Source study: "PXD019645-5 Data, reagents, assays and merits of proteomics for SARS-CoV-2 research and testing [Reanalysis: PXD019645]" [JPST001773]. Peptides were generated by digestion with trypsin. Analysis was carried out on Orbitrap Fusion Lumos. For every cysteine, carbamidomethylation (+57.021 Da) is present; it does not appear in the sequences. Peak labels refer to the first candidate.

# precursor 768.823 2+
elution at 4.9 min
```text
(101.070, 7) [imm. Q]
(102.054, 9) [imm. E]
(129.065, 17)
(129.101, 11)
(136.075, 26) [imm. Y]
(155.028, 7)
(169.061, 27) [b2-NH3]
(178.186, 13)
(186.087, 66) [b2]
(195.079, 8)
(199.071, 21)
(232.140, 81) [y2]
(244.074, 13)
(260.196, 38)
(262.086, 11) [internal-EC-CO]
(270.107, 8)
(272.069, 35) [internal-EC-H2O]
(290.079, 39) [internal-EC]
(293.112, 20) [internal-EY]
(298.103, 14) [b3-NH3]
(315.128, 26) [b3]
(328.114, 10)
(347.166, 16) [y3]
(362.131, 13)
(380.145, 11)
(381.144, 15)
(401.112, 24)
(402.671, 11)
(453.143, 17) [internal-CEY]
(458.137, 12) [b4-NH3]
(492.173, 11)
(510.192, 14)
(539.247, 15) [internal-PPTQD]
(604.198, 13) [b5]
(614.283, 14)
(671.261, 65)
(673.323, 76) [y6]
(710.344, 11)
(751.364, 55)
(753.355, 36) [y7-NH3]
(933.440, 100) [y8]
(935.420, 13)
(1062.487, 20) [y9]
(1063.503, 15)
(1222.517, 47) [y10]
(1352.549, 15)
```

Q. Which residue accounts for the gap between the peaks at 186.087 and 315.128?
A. Here the gap is 129.041, a match for glutamate (E) with its residue mass of 129.043.

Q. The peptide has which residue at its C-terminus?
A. Arginine, i.e. R.

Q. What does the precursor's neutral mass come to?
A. The calculation (m/z − 1.00728) × 2 returns 1535.631 Da.

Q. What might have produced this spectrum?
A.
  GQECEYPPTQDGR (99%)

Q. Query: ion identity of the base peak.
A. The annotation at m/z 933.440 is y8, which stands for the last 8 residues (YPPTQDGR), charge 1+.